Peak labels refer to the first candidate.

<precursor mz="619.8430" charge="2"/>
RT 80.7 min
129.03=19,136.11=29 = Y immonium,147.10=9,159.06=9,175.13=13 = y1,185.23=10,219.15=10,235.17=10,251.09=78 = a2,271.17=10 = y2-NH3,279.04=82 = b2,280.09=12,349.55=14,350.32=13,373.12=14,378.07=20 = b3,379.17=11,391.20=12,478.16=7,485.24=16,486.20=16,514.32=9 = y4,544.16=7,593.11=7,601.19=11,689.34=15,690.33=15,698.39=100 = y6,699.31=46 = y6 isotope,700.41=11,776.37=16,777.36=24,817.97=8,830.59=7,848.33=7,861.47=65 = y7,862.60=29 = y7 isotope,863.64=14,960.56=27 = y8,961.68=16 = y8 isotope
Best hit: DYVYPSLLIR, 99%
PTMs: none | Calculated mass: 1237.6707 Da | Mass error: +0.6 ppm | Share of listed intensity explained: 62% | Bonds covered: 5 of 9 | Measured neutral mass: 1237.671 Da | Order taken from the database: D1-Y2, P5-S6

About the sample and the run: Sample species: Xenopus laevis. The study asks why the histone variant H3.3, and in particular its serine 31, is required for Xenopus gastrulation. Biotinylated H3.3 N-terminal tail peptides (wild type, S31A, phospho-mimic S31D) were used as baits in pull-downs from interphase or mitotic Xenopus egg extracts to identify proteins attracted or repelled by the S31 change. Proteins were cut into peptides with trypsin. Recorded with HCD fragmentation (instrument: Orbitrap Fusion). Fragments were measured at unit resolution, so match them within 0.5 m/z.